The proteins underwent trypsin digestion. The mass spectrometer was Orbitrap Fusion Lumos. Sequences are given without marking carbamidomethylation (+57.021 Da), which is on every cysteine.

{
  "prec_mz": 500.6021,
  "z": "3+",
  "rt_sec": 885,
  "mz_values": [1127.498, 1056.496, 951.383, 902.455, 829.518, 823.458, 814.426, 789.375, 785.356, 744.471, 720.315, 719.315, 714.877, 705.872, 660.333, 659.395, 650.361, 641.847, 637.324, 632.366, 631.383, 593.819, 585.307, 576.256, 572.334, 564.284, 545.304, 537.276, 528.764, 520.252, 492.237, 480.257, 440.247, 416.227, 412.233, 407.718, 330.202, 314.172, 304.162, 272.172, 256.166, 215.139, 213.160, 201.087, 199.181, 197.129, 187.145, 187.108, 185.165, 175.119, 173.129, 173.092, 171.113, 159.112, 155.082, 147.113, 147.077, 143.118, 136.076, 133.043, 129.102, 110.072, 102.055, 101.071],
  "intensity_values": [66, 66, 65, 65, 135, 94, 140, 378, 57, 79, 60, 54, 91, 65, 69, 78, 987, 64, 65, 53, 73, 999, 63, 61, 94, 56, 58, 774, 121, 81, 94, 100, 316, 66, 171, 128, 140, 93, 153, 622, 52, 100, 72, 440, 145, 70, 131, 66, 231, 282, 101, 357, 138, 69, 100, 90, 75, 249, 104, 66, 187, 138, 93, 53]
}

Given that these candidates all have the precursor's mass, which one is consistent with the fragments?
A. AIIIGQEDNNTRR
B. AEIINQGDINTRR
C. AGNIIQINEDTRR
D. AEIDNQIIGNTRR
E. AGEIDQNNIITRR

AEIINQGDINTRR, option B.

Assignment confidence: 99%
Fragment assignments: 175.119 -> y1 | 659.395 -> y5 | 330.202 -> y5^2 | 416.227 -> y7^2 | 480.257 -> y8^2 | 537.276 -> y9^2 | 593.819 -> y10^2 | 650.361 -> y11^2 | 714.877 -> y12^2 | 201.087 -> b2 | 314.172 -> b3 | 528.764 -> y9-NH3^2 | 585.307 -> y10-NH3^2 | 641.847 -> y11-NH3^2 | 705.872 -> y12-H2O^2 | 173.092 -> a2 | 101.071 -> Q immonium | 102.055 -> E immonium